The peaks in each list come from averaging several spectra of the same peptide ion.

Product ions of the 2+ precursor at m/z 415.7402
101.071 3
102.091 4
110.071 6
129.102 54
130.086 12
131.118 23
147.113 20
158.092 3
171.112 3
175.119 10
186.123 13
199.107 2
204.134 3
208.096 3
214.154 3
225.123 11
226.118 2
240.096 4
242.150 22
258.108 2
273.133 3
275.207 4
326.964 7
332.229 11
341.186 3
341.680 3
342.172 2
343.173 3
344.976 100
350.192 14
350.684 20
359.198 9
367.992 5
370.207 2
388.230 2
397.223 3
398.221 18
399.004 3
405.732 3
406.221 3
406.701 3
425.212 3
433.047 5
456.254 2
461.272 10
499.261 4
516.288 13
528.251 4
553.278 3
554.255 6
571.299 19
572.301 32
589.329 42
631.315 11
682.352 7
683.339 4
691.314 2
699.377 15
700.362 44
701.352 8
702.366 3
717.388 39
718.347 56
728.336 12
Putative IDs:
#1 IQQEGKK (prob. 99%)
Mods: none
Intensity explained: 50%
Protein match: Glycogen phosphorylase (glgP, P0AC86)
Species: Escherichia coli
Ions assigned:
ion	m/z
y1	147.11
y2	275.21
y3	332.23
y4	461.27
y5	589.33
y6	717.39
y6(2+)	359.20
b2	242.15
b3	370.21
y1-18	129.10
y1-17	130.09
y5-17	572.30
y6-18	699.38
y6-17	700.36
y6-18(2+)	350.19
y6-17(2+)	350.68
b2-17	225.12
a2	214.15
int. GK	186.12
int. QE-18	240.10
int. QE	258.11
immonium Q	101.07

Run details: The sample was taken from Escherichia coli. The data were collected using HCD fragmentation.